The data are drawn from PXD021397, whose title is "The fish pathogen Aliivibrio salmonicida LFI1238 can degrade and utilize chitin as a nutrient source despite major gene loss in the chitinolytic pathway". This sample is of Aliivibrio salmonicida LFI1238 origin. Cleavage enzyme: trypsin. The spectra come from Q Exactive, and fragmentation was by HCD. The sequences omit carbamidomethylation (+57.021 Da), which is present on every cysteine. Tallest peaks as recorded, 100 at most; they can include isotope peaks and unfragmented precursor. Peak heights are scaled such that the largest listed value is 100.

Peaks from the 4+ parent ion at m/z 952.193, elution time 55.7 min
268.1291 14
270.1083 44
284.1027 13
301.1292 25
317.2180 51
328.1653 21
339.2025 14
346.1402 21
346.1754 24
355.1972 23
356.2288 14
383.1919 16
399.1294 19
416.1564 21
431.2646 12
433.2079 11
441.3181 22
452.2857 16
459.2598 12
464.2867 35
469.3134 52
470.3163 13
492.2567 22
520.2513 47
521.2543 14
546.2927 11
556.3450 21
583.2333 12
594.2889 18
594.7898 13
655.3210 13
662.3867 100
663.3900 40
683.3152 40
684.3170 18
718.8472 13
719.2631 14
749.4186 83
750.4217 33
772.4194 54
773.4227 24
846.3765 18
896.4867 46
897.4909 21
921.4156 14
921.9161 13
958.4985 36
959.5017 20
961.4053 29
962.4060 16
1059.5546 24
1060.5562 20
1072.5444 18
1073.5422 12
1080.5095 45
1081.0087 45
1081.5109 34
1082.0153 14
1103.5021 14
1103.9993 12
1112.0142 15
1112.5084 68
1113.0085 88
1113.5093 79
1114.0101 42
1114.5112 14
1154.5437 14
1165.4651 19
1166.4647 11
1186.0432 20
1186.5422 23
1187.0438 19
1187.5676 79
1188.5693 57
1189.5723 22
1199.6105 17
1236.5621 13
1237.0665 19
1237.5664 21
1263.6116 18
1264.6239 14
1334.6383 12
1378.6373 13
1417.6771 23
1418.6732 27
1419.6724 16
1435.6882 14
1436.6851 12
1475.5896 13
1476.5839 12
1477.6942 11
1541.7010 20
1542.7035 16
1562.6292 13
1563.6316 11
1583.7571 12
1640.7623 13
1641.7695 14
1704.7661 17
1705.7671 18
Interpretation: KLNISSEWNDFTFPGDIHYYN[Deamidated]GM[Oxidation]YFSPTFIGK (99%)
Modified residues: deamidation on N21 and oxidation on M23; Elemental formula: C179H245N39O52S; Share of listed intensity explained: 85%; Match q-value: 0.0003; Protein: Exported protein, putative phage protein (VSAL_I1922, B6EGM7); Measured neutral mass: 3804.743 Da; Order not shown by the fragments: K1-N3, S6-E7, P14-I17, G22-M23, P27-T28, I30-K32
Fragment annotation: 317.2180 -> y3, 464.2867 -> y4, 662.3867 -> y6, 749.4186 -> y7, 896.4867 -> y8, 1059.5546 -> y9, 1263.6116 -> y11, 1378.6373 -> y12, 1541.7010 -> y13, 1704.7661 -> y14, 921.4156 -> y15++, 1112.5084 -> y19++, 1186.0432 -> y20++, 1236.5621 -> y21++, 356.2288 -> b3, 469.3134 -> b4, 556.3450 -> b5, 772.4194 -> b7, 958.4985 -> b8, 1072.5444 -> b9, 1187.5676 -> b10, 594.2889 -> b10++, 1334.6383 -> b11, 1435.6882 -> b12, 1199.6105 -> y11-CH4SO, 1477.6942 -> y13-CH4SO, 1640.7623 -> y14-CH4SO, 1080.5095 -> y19-CH4SO++, 1103.5021 -> y19-H2O++, 339.2025 -> b3-NH3, 452.2857 -> b4-NH3, 1417.6771 -> b12-H2O, 441.3181 -> a4, 270.1083 -> internal PGD, 301.1292 -> internal WN, 328.1653 -> internal TFP-H2O, 346.1754 -> internal TFP, 383.1919 -> internal PGDI, 416.1564 -> internal WND, 433.2079 -> internal FSPT, 459.2598 -> internal PTFI, 520.2513 -> internal PGDIH, 683.3152 -> internal PGDIHY, 470.3163 -> b4 iso1, 521.2543 -> internal PGDIH iso1, 594.7898 -> b10++ iso1, 663.3900 -> y6 iso1, 684.3170 -> internal PGDIHY iso1, 750.4217 -> y7 iso1, 773.4227 -> b7 iso1, 897.4909 -> y8 iso1, 921.9161 -> y15++ iso1, 959.5017 -> b8 iso1, 1060.5562 -> y9 iso1, 1073.5422 -> b9 iso1, 1081.0087 -> y19-CH4SO++ iso1, 1081.5109 -> y19-CH4SO++ iso2, 1082.0153 -> y19-CH4SO++ iso3, 1103.9993 -> y19-H2O++ iso1, 1113.0085 -> y19++ iso1, 1113.5093 -> y19++ iso2, 1114.0101 -> y19++ iso3, 1186.5422 -> y20++ iso1, 1187.0438 -> y20++ iso2, 1188.5693 -> b10 iso1, 1189.5723 -> b10 iso2, 1237.0665 -> y21++ iso1, 1237.5664 -> y21++ iso2, 1264.6239 -> y11 iso1, 1418.6732 -> b12-H2O iso1, 1419.6724 -> b12-H2O iso2, 1436.6851 -> b12 iso1, 1542.7035 -> y13 iso1, 1641.7695 -> y14-CH4SO iso1, 1705.7671 -> y14 iso1